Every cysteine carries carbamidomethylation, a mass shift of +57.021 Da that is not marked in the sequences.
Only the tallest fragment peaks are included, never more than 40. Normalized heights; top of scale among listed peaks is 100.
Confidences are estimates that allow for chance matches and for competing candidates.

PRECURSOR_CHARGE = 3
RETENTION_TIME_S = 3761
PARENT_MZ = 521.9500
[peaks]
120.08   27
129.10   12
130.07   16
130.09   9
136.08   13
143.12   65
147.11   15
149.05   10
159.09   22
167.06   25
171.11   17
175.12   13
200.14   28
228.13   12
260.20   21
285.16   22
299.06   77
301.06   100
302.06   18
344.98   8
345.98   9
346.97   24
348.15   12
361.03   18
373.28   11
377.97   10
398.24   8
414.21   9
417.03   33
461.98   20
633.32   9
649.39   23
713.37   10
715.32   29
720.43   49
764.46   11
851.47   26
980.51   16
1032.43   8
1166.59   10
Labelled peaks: 147.11 -> y1, 260.20 -> y2, 373.28 -> y3, 649.39 -> y5, 720.43 -> y6, 851.47 -> y7, 980.51 -> y8, 1166.59 -> y9, 171.11 -> b2, 285.16 -> b3, 398.24 -> b4, 713.37 -> b6, 129.10 -> y1-H2O, 130.09 -> y1-NH3, 143.12 -> a2, 348.15 -> internal AEF, 414.21 -> internal NLW, 120.08 -> F immonium, 159.09 -> W immonium
Possible sequences:
1. GINLWEMAEFLLK (almost certain)
Molecular formula: C74H114N16O19S | Protein's organism: Homo sapiens | Neutral mass: 1562.828 Da | Residues the ladder does not order: G1-I2, E9-F10

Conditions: Species sampled: Homo sapiens. Enzyme used for proteolysis: trypsin. Fragmentation: HCD.